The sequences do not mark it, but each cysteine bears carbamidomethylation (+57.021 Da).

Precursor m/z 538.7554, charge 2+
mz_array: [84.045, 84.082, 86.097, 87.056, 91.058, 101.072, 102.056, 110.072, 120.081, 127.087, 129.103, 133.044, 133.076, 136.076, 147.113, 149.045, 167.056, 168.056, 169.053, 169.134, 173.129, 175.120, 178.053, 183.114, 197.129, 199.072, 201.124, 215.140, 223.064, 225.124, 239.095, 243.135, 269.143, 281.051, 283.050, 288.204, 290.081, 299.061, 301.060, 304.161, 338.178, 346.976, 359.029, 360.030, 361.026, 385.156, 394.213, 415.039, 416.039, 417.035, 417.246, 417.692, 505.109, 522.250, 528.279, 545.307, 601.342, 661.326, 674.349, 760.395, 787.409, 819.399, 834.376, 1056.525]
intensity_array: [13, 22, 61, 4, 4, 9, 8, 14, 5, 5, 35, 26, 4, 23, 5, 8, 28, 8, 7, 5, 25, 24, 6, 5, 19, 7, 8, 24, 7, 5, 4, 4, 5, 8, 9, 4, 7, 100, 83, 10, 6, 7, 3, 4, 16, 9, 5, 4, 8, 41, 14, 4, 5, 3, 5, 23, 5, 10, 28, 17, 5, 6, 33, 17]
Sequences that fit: {"ELCEQLER": "almost certain, 99%"}
Elemental formula: C43H73N13O17S
Precursor mass error: -0.5 ppm
Precursor neutral mass: 1075.496 Da
Stretches of unproven order: E1-L2
Matched peaks: 84.045 (imm E-H2O), 86.097 (imm L/I), 101.072 (imm Q), 102.056 (a1), 133.044 (imm C(cam)), 175.120 (y1), 215.140 (a2), 225.124 (b2-H2O), 243.135 (b2), 304.161 (y2), 385.156 (b3-H2O), 417.246 (y3), 417.692 (y6^2), 528.279 (y4-NH3), 545.307 (y4), 674.349 (y5), 834.376 (y6)

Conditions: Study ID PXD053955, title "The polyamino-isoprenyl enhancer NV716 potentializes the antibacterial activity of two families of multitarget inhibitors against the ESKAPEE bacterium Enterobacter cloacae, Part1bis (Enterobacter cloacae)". organism=Enterobacter cloacae. Sample details: strain: ATCC 23355; material: cell lysate; extract: streptavidin enrichment of click-labelled proteins. Digestion protease: trypsin. Run on Q Exactive Plus. These are deconvoluted peaks, so an ion of higher charge, the precursor included, can appear at its 1+ m/z.